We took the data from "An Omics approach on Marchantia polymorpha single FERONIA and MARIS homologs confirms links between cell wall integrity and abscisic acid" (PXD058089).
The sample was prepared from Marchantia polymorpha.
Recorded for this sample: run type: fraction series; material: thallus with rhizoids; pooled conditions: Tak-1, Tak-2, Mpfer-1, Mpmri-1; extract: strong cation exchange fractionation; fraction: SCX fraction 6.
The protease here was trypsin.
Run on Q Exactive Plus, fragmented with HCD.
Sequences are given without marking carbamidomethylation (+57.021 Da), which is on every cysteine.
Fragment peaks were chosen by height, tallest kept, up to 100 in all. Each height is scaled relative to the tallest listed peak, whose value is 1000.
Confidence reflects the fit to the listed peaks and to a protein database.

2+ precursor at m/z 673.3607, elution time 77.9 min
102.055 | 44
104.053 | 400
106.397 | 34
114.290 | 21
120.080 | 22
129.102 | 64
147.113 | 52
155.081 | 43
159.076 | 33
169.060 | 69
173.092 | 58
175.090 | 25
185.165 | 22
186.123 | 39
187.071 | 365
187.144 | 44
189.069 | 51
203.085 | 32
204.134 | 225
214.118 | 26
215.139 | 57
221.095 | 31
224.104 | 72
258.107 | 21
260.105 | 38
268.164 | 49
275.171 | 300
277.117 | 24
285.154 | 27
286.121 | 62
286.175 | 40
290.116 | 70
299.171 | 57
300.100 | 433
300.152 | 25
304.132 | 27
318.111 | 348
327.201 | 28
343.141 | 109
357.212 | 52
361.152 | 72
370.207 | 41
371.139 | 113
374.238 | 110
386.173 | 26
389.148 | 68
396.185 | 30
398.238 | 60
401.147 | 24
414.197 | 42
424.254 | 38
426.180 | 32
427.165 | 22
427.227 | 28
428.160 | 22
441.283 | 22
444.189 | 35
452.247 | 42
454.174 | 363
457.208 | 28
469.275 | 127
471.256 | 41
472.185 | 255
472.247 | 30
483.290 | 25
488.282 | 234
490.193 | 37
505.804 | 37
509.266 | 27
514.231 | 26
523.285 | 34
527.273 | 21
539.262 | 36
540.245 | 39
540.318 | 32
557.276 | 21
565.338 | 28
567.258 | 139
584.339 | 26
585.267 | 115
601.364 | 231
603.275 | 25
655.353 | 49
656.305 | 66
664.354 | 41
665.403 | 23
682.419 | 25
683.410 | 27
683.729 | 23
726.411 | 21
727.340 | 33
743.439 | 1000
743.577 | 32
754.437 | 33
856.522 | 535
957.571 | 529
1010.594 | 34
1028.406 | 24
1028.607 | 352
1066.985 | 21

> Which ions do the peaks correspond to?
743.439: y8
856.522: y9
957.571: y10
300.100: b3-H2O
104.053: imm(M)
187.071: b2
1028.607: y11
318.111: b3
275.171: y3
472.185: b5-H2O
488.282: y5
601.364: y6
204.134: y2
585.267: b6-H2O
371.139: b4-H2O
374.238: y4
361.152: a4
290.116: a3
169.060: b2-H2O
389.148: b4
656.305: b7-H2O
129.102: y1-H2O
286.121: int MAT-H2O
398.238: int ALNV
173.092: int AT
299.171: int ALN
215.139: int TL
147.113: y1
357.212: y4-NH3
189.069: int GM
268.164: int ATL-H2O
102.055: a1
187.144: int TL-CO
155.081: int AT-H2O
370.207: int AALN
664.354: prec-H2O++
471.256: y5-NH3
286.175: int ATL
186.123: y2-H2O
260.105: int GMA
505.804: y11-H2O++
490.193: b5
1010.594: y11-H2O
727.340: b8-H2O
159.076: a2
203.085: int MA
327.201: int LNV
285.154: int NVA
304.132: int MAT
584.339: y6-NH3
214.118: int NV
175.090: int MA-CO
603.275: b6
726.411: y8-NH3

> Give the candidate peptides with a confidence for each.
EGMATLAALNVAGK (confidence 99%)

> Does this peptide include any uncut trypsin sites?
None present.

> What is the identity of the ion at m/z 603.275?
The signal at m/z 603.275 is annotated b6: the first 6 residues (EGMATL), charge 1+.

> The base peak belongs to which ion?
The identity of the m/z 743.439 peak is y8: the last 8 residues (AALNVAGK), charge 1+.